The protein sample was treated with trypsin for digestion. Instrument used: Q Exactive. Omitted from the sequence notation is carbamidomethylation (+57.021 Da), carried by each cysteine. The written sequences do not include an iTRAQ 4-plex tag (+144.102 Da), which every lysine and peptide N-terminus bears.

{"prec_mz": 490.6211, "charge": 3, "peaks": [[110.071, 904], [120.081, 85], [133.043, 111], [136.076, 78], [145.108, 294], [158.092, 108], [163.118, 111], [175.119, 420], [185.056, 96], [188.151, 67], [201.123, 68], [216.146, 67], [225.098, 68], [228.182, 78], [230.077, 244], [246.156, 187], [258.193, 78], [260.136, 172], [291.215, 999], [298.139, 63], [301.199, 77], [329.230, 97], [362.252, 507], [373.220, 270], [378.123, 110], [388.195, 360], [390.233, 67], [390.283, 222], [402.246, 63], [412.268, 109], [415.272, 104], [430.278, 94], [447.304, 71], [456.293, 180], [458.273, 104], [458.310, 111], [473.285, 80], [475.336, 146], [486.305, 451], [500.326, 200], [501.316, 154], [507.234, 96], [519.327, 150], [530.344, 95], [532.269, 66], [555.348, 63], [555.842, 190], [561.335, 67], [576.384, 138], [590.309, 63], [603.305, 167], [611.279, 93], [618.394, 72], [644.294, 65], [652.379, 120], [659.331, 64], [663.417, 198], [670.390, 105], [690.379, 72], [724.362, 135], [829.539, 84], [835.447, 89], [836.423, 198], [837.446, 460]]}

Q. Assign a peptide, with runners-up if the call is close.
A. DLLPSHSTIAK, high, 99%

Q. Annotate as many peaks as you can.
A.
ion	m/z
immonium H	110.07
cleaved tag	145.11
b1	260.14
y1	291.22
y2	362.25
b2	373.22
a3	458.31
y3	475.34
b3	486.31
y4	576.38
b5-H2O	652.38
y5	663.42
b5	670.39

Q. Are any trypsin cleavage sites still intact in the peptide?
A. There are none.

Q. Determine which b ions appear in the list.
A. b1, b2, b3 and b5.

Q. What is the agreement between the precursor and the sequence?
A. Referenced to the computed m/z of 490.6237, the error is -5.3 ppm.